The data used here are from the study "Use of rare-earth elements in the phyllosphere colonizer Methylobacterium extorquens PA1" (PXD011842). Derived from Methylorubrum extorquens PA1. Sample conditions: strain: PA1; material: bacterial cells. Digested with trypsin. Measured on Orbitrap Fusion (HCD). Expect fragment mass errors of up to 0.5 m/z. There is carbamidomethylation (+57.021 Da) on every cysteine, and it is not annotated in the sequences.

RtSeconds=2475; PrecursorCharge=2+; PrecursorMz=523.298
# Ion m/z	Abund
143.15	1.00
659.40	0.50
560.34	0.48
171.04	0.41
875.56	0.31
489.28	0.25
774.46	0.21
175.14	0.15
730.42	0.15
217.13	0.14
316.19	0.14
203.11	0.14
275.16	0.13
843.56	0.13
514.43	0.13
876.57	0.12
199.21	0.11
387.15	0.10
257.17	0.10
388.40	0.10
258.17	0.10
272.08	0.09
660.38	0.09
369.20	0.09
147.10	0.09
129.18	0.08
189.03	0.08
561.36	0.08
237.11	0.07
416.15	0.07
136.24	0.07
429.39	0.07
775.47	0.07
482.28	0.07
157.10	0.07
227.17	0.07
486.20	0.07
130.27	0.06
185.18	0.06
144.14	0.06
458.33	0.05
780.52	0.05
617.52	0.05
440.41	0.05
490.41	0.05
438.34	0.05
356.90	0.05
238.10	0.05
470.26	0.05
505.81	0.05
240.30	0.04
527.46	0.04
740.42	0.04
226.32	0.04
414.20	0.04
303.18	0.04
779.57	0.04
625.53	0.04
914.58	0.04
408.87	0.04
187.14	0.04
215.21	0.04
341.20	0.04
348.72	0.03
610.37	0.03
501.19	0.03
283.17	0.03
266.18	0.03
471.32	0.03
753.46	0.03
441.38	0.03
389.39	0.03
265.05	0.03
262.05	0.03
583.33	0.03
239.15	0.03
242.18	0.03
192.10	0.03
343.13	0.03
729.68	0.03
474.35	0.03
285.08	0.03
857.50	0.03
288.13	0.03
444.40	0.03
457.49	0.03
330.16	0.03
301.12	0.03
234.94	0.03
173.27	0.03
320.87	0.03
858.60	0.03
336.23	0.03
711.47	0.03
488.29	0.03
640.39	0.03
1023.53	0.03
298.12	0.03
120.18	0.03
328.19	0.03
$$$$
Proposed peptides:
  GITDVATIQK - 99%
Modifications: none
Formula: C45H80N12O16
Calculated monoisotopic mass: 1044.5815 Da
Share of listed intensity explained: 54%
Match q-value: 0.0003
Measured neutral mass: 1044.581 Da
Order not fixed by the main ion series: G1-I2, T7-I8
Explained peaks: 129.18: y1-H2O; 143.15: a2; 147.10: y1; 171.04: b2; 257.17: y2-H2O; 272.08: b3; 275.16: y2; 369.20: b4-H2O; 387.15: b4; 486.20: b5; 489.28: y4; 490.41: y4 isotope; 514.43: parent-H2O^2+; 560.34: y5; 561.36: y5 isotope; 640.39: b7-H2O; 659.40: y6; 660.38: y6 isotope; 753.46: b8-H2O; 774.46: y7; 775.47: y7 isotope; 857.50: y8-H2O; 875.56: y8; 876.57: y8 isotope